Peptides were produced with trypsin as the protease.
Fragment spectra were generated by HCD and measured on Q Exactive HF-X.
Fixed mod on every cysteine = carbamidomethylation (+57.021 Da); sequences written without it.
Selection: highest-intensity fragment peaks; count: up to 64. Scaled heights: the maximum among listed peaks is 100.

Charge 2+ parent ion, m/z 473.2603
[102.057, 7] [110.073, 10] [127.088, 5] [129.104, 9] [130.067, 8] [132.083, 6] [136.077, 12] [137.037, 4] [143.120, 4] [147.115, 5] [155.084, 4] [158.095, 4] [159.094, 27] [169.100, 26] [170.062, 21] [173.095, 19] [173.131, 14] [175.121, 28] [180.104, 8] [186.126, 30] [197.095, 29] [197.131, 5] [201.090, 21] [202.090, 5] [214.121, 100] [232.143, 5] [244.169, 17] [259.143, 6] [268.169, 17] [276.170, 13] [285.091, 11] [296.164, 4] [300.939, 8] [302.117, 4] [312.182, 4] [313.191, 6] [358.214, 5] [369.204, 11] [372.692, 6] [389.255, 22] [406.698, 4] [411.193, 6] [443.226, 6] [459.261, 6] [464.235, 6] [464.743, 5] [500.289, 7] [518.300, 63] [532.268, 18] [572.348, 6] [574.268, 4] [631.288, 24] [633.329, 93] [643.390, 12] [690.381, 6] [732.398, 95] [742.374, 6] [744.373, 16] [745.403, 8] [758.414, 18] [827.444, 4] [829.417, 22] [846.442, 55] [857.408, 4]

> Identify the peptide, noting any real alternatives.
VNVDELTR - 0.99

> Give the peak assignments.
102.06: imm E, 158.10: y1-NH3, 175.12: y1, 186.13: a2, 197.10: b2-NH3, 214.12: b2, 259.14: y2-NH3, 276.17: y2, 296.16: b3-NH3, 313.19: b3, 389.26: y3, 411.19: b4-NH3, 464.74: precursor-NH3 2+, 500.29: y4-H2O, 518.30: y4, 633.33: y5, 732.40: y6, 829.42: y7-NH3, 846.44: y7
Probably mixed in: WDALTNPK (2+), giving 147.12: y1, 244.17: y2, 302.12: b2, 358.21: y3, 459.26: y4, 572.35: y5, 643.39: y6, 758.41: y7